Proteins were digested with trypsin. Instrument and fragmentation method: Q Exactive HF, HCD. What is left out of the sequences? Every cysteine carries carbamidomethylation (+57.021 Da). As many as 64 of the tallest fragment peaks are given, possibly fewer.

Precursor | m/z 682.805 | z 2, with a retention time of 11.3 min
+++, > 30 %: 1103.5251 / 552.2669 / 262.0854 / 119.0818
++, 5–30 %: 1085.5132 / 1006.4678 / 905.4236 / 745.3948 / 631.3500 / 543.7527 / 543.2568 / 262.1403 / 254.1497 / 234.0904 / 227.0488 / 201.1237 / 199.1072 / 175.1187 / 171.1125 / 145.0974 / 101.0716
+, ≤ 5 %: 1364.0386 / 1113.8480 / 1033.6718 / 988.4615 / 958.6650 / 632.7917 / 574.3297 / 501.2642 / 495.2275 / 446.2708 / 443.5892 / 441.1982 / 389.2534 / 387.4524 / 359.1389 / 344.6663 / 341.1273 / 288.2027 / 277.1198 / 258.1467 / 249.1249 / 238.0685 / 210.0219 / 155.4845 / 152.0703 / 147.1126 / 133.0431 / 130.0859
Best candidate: TCPTCNGQGTIR, very high
Modified residues: only the fixed ones; Molecular formula: C52H89N19O20S2; Share of listed intensity explained: 65%; Bonds covered: 10 of 11; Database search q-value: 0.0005; Observed mass: 1363.595 Da; Residues the ladder does not order: T1-C2
Ions assigned:
* 1103.5251 = y10+
* 552.2669 = y10++
* 262.0854 = b2+
* 905.4236 = y8+
* 1006.4678 = y9+
* 234.0904 = a2+
* 745.3948 = y7+
* 631.3500 = y6+
* 171.1125 = int. PT-CO
* 175.1187 = y1+
* 199.1072 = int. PT
* 1085.5132 = y10-H2O+
* 543.7527 = y10-NH3++
* 543.2568 = y10-H2O++
* 101.0716 = Imm-Q
* 133.0431 = Imm-C(cam)
* 341.1273 = b3-H2O+
* 446.2708 = y4+
* 574.3297 = y5+
* 288.2027 = y2+
* 988.4615 = y9-H2O+
* 495.2275 = y9-NH3++
* 389.2534 = y3+
* 359.1389 = b3+